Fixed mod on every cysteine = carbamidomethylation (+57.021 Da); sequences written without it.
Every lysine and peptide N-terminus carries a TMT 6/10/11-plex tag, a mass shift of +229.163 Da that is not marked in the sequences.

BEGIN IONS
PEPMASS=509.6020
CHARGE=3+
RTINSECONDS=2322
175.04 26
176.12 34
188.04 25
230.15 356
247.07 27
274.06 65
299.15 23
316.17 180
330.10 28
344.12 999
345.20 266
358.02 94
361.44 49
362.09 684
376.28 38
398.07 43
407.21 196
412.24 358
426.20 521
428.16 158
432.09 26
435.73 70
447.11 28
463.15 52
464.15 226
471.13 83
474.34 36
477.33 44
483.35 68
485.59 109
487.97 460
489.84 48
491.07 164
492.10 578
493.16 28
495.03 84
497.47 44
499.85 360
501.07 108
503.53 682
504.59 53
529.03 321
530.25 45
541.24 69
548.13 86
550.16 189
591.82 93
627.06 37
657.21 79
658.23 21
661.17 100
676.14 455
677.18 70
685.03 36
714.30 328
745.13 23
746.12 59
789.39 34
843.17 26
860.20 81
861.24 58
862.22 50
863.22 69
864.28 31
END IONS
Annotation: [(175.04, "y1"), (274.06, "y2"), (358.02, "b6++"), (407.21, "y7++"), (426.20, "b7++"), (428.16, "y4"), (432.09, "b2"), (435.73, "y8++"), (471.13, "y9++"), (499.85, "y10++ or b8++"), (503.53, "p-H2O+++"), (529.03, "y5 or b3"), (548.13, "y11++"), (550.16, "b9++"), (591.82, "y12++"), (657.21, "b5"), (676.14, "y6"), (677.18, "y6 13C"), (714.30, "b6")]
Rank 1: DSPGAGHFTPGVR
Confidence in the match: 0.99
Other candidates: -
Modifications: only the fixed ones
Formula: C64[13C]4H104N19[15N]O20
Error: +0.1 ppm
Taxon: Mus musculus
Neutral mass: 1525.784 Da
Order not fixed by the main ion series: P3-G4, F8-T9, P10-G11

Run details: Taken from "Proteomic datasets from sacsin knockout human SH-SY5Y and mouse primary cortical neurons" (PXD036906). Species sampled: Mus musculus. The sample was digested using trypsin. Precursor fragmentation: CID. Fragments were measured at unit resolution, so match them within 0.5 m/z.